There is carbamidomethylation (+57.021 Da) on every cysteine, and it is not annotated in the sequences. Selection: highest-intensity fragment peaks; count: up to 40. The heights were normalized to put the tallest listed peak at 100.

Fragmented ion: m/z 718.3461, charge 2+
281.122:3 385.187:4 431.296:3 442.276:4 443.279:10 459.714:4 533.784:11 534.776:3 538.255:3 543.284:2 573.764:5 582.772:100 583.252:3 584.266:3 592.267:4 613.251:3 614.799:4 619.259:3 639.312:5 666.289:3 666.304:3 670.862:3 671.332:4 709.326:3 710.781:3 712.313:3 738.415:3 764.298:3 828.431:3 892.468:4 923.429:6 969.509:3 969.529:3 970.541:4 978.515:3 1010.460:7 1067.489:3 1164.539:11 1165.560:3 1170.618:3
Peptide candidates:
- TGIPGSSGLGS(+79.97)PLGR - almost certain
Modified residues: phosphorylation on S11 | Error: -6.4 ppm | Bonds covered: 7 of 14 | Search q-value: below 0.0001 | Source protein: Bridge-like lipid transfer protein family member 1 (BLTP1, Q2LD37) | Position in protein: 4114-4128 | Organism: Homo sapiens
Annotation:
442.276,y4
533.784,y12-H3PO4^2
573.764,y12-H2O^2
582.772,y12^2
639.312,y13^2
666.304,y6
738.415,y8-H3PO4
923.429,y9
969.509,y11-H3PO4
1010.460,y10
1067.489,y11
1164.539,y12

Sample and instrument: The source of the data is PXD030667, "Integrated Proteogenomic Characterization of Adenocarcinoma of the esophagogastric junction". The sample was taken from Homo sapiens. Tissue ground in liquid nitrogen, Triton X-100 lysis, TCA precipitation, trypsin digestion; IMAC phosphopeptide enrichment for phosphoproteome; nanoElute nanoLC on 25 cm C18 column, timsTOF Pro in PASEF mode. The enzyme used for digestion was trypsin.